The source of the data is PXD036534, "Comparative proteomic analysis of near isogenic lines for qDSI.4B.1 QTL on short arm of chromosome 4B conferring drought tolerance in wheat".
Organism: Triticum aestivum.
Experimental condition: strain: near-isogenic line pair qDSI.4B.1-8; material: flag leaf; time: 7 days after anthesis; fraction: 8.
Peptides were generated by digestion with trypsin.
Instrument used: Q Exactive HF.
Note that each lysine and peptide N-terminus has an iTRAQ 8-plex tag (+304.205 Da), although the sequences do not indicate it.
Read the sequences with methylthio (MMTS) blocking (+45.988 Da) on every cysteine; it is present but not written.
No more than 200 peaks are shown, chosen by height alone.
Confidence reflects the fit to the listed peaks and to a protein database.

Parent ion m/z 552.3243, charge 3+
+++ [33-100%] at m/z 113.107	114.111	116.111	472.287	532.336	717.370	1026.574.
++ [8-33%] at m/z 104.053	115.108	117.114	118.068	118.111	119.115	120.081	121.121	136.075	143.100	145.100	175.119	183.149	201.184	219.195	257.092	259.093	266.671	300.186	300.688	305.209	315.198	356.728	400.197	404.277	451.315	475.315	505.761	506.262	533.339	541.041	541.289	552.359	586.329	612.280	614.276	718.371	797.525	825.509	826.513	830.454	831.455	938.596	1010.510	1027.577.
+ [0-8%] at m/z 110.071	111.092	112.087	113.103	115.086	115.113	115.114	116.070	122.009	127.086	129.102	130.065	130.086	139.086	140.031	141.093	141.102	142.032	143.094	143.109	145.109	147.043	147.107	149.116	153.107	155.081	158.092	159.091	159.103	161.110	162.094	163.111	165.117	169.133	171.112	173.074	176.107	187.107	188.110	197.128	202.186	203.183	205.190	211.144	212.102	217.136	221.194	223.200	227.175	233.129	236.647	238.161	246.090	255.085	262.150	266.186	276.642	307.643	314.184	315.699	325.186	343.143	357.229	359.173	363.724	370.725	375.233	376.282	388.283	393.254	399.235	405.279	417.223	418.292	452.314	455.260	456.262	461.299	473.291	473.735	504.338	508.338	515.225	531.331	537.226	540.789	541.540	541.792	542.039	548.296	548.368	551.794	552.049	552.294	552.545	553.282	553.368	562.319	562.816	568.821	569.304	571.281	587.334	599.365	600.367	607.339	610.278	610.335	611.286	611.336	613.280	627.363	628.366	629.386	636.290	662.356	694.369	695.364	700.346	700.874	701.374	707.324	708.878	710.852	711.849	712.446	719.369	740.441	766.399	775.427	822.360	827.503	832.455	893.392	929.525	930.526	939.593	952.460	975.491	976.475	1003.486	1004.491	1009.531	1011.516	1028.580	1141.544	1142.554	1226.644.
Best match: VAGPPVIMNPISR, firm, 99%
Mods: only the fixed ones; Formula: C67[13C]7H127N20[15N]O19S; Error: -1.9 ppm; Explained intensity: 52%; Stretches of unproven order: none
What each peak is:
- imm(M), 104.05
- imm(R-NH3), 112.09
- tag reporter, 113.10
- tag reporter, 113.11
- tag reporter, 114.11
- tag reporter, 115.11
- tag reporter, 115.11
- tag reporter, 115.11
- tag reporter, 116.11
- tag reporter, 117.11
- tag reporter, 118.11
- tag reporter, 119.12
- tag reporter, 121.12
- internal GP-CO, 127.09
- internal GP, 155.08
- y1-NH3, 158.09
- internal PV-CO, 169.13
- y1, 175.12
- internal PI-CO, 183.15
- internal PV, 197.13
- internal PI, 211.14
- internal NP, 212.10
- y4 2+, 236.65
- internal MN, 246.09
- y2, 262.15
- internal NPI, 325.19
- internal MNP, 343.14
- internal IMN, 359.17
- y3, 375.23
- a1, 376.28
- b1, 404.28
- b1 M+1, 405.28
- y4-NH3, 455.26
- y4-NH3 M+1, 456.26
- y4, 472.29
- y4 M+1, 473.29
- b2, 475.32
- b3, 532.34
- b3 M+1, 533.34
- y10 2+, 562.32
- y10 2+ M+1, 562.82
- y5-NH3, 569.30
- y5, 586.33
- y5 M+1, 587.33
- b4, 629.39
- y6-NH3, 700.35
- y6, 717.37
- y6 M+1, 718.37
- y6 M+2, 719.37
- b6, 825.51
- b6 M+1, 826.51
- y7, 830.45
- y7 M+1, 831.46
- y7 M+2, 832.46
- y8, 929.53
- y8 M+1, 930.53
- b7, 938.60
- b7 M+1, 939.59
- y9, 1026.57
- y9 M+1, 1027.58
- y9 M+2, 1028.58